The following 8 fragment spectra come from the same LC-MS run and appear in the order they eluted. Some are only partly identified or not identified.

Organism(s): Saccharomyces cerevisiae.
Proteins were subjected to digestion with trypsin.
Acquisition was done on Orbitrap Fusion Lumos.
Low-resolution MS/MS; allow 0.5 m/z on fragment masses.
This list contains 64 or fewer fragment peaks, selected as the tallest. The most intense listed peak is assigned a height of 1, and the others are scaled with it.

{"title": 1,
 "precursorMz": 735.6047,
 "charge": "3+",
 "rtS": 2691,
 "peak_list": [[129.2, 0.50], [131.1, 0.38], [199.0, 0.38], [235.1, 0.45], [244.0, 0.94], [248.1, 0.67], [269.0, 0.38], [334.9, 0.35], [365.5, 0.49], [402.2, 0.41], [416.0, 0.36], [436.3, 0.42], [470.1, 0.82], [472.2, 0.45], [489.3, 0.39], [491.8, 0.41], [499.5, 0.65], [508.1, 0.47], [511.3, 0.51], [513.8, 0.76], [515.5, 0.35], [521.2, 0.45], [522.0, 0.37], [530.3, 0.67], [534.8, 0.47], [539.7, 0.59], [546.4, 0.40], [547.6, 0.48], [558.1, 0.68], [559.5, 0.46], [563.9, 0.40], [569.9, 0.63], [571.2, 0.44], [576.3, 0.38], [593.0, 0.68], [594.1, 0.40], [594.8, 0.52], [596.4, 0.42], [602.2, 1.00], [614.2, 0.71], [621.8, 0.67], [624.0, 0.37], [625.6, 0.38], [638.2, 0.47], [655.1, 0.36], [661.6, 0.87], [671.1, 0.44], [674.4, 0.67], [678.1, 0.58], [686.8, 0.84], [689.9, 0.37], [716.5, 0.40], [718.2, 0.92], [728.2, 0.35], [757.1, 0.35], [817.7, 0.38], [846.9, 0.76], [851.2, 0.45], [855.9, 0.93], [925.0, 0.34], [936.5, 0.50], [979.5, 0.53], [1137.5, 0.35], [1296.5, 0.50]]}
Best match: SC(cam)SC(cam)PTGC(cam)NSDDKC(cam)PC(cam)GN(deam)K
Assignment confidence: 50%
What each peak is:
576.3	y5
728.2	y12^2+
757.1	y13^2+
855.9	y15^2+
571.2	y15^3+
248.1	b2
614.2	b11^2+
671.1	b12^2+
979.5	y8 or y17^2+

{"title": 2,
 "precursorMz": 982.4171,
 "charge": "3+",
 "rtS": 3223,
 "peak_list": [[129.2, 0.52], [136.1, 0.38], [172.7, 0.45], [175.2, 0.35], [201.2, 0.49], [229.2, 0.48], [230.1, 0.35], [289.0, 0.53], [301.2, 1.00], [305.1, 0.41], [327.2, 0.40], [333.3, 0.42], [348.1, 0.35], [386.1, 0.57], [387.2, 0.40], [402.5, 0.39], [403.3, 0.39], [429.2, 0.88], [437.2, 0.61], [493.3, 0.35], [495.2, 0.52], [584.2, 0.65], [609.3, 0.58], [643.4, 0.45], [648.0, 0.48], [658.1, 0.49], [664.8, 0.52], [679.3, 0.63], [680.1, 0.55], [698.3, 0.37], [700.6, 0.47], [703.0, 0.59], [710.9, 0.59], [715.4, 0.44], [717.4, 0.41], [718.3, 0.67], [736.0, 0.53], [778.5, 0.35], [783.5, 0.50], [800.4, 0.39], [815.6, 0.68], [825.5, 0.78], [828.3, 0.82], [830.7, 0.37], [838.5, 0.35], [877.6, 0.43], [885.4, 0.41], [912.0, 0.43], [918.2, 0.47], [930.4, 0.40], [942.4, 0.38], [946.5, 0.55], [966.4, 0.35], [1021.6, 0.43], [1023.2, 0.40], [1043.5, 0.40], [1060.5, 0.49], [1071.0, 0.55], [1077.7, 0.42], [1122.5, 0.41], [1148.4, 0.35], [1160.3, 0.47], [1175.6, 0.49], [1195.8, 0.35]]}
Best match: YHQNN(deam)GIINNDGSNNNDNNNSNNNNR
Assignment confidence: 75%
Alternatives: YHQN(deam)NGIINNDGSNNNDNNNSNNNNR [10%]
What each peak is, taking the likeliest candidate:
175.2	y1
289.0	y2
403.3	y3
718.3	y6
946.5	y8
1060.5	y9
1175.6	y10
301.2	b2
429.2	b3
828.3	b7
136.1	imm Y

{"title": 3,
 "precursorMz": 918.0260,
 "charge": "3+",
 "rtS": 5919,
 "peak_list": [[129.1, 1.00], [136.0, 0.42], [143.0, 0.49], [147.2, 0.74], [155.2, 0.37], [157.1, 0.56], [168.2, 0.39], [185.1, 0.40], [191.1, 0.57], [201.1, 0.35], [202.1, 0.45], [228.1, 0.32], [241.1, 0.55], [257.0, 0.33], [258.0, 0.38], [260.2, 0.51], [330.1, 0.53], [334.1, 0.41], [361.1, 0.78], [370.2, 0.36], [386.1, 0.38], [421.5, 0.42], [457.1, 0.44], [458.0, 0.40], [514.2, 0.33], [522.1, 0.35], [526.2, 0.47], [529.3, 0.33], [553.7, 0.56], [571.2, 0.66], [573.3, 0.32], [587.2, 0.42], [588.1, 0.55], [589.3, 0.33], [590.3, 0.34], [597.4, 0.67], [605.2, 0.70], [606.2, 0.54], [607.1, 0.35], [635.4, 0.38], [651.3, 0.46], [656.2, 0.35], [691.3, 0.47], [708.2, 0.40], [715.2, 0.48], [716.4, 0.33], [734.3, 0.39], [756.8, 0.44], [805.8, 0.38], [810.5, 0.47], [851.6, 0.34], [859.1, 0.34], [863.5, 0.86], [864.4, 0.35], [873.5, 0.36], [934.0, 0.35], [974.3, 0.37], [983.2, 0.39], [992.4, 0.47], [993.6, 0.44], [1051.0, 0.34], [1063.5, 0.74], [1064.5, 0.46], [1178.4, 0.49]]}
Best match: SMDSNAIAEEQDS(ph)DDAEEEDETLK as its M+1 isotope
Assignment confidence: 95%
Theoretical neutral mass: 2750.0274 Da; Explained intensity: 29%; Bond coverage: 10 of 23
What each peak is:
147.2	y1
260.2	y2
361.1	y3
605.2	y5
734.3	y6
863.5	y7
992.4	y8
1063.5	y9
1178.4	y10
334.1	b3
129.1	y1-H2O
191.1	a2
864.4	y7 isotope
1064.5	y9 isotope

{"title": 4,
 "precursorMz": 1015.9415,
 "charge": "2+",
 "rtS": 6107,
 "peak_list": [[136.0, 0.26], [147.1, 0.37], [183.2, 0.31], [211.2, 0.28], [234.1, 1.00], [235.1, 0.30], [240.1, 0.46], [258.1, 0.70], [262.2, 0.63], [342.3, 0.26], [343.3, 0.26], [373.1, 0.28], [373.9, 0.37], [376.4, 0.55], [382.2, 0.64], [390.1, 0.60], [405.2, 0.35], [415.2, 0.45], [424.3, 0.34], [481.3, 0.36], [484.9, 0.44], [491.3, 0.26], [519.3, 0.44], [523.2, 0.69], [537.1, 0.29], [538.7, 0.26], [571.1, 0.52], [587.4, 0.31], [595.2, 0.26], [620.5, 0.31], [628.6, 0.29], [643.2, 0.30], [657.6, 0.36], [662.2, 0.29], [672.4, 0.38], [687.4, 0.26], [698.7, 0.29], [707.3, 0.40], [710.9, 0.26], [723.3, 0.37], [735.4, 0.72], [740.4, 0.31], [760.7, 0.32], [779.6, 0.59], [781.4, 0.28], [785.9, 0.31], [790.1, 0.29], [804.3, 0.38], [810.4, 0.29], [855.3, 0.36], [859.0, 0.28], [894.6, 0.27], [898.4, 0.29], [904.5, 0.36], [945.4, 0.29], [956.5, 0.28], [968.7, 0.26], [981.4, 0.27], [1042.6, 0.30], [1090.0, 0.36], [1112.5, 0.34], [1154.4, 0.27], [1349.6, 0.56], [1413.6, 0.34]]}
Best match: NFQEPLGNVES(ph)PDM(ox)TQK as its M+1 isotope
Assignment confidence: 99%
Theoretical neutral mass: 2028.8500 Da; Explained intensity: 27%; Bond coverage: 7 of 16
What each peak is:
147.1	y1
376.4	y3
523.2	y4
735.4	y6
262.2	b2
390.1	b3
519.3	b4
804.3	y7-H3PO4
1413.6	y13-H3PO4
373.1	b3-NH3
981.4	b9-H2O
234.1	a2
491.3	a4

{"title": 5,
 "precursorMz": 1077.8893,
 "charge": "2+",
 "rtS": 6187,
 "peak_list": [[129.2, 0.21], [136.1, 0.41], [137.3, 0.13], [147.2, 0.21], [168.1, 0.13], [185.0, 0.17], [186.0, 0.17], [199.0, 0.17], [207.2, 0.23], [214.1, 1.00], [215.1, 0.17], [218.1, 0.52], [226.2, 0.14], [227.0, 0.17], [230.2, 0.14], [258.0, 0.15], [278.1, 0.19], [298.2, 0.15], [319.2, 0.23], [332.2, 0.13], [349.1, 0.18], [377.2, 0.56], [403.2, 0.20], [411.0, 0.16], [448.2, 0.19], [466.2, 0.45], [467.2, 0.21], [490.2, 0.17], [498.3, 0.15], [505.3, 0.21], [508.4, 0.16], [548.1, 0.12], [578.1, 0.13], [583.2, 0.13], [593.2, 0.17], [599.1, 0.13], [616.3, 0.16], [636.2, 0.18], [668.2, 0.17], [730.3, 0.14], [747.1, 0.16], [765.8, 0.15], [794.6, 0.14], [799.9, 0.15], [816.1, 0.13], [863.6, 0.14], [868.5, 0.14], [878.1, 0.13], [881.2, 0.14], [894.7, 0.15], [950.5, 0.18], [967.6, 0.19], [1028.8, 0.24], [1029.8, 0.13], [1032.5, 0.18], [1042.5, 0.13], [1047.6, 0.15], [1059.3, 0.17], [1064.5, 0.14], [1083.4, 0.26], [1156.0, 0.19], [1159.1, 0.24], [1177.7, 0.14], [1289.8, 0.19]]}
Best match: VNYAES(ph)DDDDS(ph)DTTFTAK as its M+1 isotope
Assignment confidence: 55%
Alternatives: VNYAES(ph)DDDDSDT(ph)TFTAK as its M+1 isotope [20%]; VNYAES(ph)DDDDSDTT(ph)FTAK as its M+1 isotope [15%]
What each peak is, taking the likeliest candidate:
147.2	y1
218.1	y2
319.2	y3
466.2	y4
950.5	y8
214.1	b2
377.2	b3
448.2	b4
129.2	y1-H2O
136.1	imm Y

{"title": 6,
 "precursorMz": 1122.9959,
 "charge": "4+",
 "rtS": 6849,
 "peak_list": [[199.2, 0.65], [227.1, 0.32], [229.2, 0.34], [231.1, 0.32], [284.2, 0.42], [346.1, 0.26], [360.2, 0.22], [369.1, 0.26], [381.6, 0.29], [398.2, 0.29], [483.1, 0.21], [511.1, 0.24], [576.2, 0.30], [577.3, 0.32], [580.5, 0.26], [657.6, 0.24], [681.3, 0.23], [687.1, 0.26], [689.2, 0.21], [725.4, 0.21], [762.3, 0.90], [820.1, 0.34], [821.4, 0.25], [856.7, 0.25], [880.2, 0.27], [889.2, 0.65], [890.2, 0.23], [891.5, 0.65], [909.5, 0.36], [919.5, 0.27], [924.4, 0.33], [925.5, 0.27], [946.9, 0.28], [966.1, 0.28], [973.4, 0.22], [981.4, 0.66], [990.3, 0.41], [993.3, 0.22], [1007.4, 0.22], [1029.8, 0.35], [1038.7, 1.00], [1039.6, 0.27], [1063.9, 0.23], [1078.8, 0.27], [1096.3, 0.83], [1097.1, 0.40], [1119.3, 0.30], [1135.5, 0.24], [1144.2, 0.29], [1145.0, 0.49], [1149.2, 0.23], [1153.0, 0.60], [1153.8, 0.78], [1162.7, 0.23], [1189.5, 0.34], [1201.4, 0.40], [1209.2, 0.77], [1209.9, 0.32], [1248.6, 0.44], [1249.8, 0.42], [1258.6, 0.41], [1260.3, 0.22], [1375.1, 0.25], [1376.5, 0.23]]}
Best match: IIGINNTESIDEDDDDDVLLDDS(ph)DNNTAKEEVEGEEGSRK as its M+1 isotope
Assignment confidence: 80%
Alternatives: IIGINNTESIDEDDDDDVLLDDS(ph)DN(deam)NTAKEEVEGEEGSRK [5%]
What each peak is, taking the likeliest candidate:
576.2	y5
762.3	y7
381.6	y7^2+
891.5	y8
990.3	y9
1248.6	y11
1376.5	y12
946.9	y17^2+
1145.0	y20^2+
1201.4	y21^2+
1063.9	y28^3+
227.1	b2
284.2	b3
973.4	y9-NH3
1209.2	y22-H3PO4^2+
924.4	b9-H2O
1149.2	b21-H2O^2+
199.2	a2
1249.8	y11 isotope

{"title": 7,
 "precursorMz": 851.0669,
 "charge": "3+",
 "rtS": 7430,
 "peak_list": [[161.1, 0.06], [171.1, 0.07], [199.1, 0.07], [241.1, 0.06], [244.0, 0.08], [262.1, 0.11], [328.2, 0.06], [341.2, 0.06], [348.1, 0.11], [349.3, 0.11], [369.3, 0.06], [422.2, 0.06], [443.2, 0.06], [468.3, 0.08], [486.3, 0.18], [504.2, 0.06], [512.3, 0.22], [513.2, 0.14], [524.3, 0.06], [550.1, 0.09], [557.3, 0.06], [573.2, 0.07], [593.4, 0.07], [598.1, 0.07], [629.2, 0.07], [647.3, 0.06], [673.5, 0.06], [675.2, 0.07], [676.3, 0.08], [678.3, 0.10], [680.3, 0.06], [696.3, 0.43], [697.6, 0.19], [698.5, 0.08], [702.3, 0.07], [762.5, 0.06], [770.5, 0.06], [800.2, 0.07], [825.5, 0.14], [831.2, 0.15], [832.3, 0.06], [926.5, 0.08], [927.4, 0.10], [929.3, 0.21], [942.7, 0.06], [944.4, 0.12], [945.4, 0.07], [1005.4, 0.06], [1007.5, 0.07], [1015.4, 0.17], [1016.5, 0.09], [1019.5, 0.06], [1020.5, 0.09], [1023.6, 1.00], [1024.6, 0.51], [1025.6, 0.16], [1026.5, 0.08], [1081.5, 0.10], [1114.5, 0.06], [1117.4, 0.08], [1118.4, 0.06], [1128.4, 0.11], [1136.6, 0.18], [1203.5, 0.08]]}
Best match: ST(ph)PSDQYEEIAIIPTEPLHSDK as its M+1 isotope
Assignment confidence: 65%
Alternatives: S(ph)TPSDQYEEIAIIPTEPLHSDK as its M+1 isotope [20%]; STPS(ph)DQYEEIAIIPTEPLHSDK as its M+1 isotope [10%]
What each peak is, taking the likeliest candidate:
262.1	y2
349.3	y3
486.3	y4
825.5	y7
926.5	y8
1023.6	y9
512.3	y9^2+
1136.6	y10
1117.4	b9
468.3	y4-H2O
171.1	b2-H3PO4
348.1	b3-H2O
678.3	b6-H2O
1019.5	b9-H3PO4
1203.5	b11-H3PO4
241.1	a2
696.3	y6 or b6
1024.6	y9 isotope
1118.4	b9 isotope

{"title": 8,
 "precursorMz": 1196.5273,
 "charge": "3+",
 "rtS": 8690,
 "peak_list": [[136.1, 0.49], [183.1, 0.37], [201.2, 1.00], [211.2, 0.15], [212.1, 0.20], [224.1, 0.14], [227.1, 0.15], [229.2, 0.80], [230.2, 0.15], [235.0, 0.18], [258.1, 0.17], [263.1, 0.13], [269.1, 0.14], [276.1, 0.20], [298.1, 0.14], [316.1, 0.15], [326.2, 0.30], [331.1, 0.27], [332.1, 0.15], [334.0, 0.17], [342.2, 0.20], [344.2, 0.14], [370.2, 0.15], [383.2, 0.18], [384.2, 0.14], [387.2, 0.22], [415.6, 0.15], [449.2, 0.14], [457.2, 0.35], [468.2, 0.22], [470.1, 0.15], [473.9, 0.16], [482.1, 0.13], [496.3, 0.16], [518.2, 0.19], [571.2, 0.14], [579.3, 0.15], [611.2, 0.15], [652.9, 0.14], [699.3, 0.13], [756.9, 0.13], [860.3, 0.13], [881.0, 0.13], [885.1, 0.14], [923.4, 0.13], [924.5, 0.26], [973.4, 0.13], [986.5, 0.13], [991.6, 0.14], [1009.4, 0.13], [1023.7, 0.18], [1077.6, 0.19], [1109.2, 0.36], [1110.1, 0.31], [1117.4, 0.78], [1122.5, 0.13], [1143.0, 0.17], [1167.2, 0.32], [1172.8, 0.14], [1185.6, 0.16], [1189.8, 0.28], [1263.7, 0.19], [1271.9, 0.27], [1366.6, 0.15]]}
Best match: DLLDFAGTNPLDGIDS(ph)QDEGEDAERNSNIEEK as its M+1 isotope
Assignment confidence: 45%
Alternatives: DLLDFAGTNPLDGIDSQDEGEDAERNS(ph)NIEEK as its M+1 isotope [35%]
What each peak is, taking the likeliest candidate:
276.1	y2
518.2	y4
652.9	y11^2+
881.0	y23^3+
229.2	b2
342.2	b3
457.2	b4
1077.6	b20^2+
387.2	y3-H2O
1109.2	y20-H3PO4^2+
211.2	b2-H2O
201.2	a2